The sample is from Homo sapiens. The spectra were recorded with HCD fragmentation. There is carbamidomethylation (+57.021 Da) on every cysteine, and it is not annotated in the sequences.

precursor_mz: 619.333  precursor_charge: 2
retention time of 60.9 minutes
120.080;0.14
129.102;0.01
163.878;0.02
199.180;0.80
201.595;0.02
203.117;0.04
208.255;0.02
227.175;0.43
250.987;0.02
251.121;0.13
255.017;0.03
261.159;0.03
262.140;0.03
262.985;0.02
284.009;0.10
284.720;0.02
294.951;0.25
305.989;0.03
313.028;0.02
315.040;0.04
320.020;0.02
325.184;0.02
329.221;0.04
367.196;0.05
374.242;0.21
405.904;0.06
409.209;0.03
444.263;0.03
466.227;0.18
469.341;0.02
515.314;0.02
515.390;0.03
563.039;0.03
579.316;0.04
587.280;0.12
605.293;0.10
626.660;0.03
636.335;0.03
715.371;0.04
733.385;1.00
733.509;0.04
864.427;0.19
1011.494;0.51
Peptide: LIFMPGLGFDK (confidence 0.99)
Chemical formula: C60H92N12O14S
Protein: 5-formyltetrahydrofolate cyclo-ligase (MTHFS, P49914)
Residues: 131-141
Stretches of unproven order: D10-K11
What each peak is: 262.140 [y2] | 409.209 [y3] | 466.227 [y4] | 579.316 [y5] | 636.335 [y6] | 733.385 [y7] | 367.196 [y7++] | 864.427 [y8] | 1011.494 [y9] | 227.175 [b2] | 374.242 [b3] | 129.102 [y1-H2O] | 715.371 [y7-H2O] | 199.180 [a2] | 261.159 [internal IF] | 325.184 [internal PGLG] | 587.280 [internal PGLGFD] | 120.080 [imm(F)]